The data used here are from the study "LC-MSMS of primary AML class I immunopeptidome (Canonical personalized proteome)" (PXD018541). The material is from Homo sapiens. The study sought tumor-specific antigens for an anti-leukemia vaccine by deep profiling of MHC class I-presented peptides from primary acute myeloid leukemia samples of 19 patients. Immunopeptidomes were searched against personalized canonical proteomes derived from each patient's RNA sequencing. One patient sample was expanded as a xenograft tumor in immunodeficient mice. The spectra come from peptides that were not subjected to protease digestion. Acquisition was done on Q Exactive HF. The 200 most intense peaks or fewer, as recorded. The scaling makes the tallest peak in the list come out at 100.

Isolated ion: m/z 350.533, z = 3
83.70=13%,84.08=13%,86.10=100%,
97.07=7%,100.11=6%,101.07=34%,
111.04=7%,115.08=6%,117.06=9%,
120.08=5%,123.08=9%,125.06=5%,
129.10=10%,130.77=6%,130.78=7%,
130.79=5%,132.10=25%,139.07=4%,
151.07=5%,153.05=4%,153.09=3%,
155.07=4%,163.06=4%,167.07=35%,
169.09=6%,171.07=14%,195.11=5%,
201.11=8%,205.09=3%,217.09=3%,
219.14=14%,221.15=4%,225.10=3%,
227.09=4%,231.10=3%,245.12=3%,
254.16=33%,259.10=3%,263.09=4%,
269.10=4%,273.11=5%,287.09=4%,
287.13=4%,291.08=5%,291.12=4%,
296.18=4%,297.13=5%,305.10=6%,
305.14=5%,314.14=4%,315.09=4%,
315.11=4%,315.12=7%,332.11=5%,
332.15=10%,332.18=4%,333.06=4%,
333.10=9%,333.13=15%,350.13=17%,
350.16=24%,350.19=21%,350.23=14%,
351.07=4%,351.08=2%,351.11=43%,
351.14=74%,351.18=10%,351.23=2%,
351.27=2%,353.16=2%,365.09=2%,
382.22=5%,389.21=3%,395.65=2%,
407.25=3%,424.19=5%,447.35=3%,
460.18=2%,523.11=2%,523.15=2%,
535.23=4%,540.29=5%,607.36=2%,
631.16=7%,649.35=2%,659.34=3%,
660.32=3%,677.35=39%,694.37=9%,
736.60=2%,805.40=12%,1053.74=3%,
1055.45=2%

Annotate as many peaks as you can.
86.10 = immonium L/I | 101.07 = immonium Q | 132.10 = y1 | 254.16 = b2 | 353.16 = internal SHQ | 382.22 = b3 | 424.19 = internal QASH | 540.29 = b5 | 649.35 = a6 | 659.34 = b6-18 | 660.32 = b6-17 | 677.35 = b6 | 805.40 = b7

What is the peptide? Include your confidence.
RPQASHQLL - confident, 99%

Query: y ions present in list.
y1.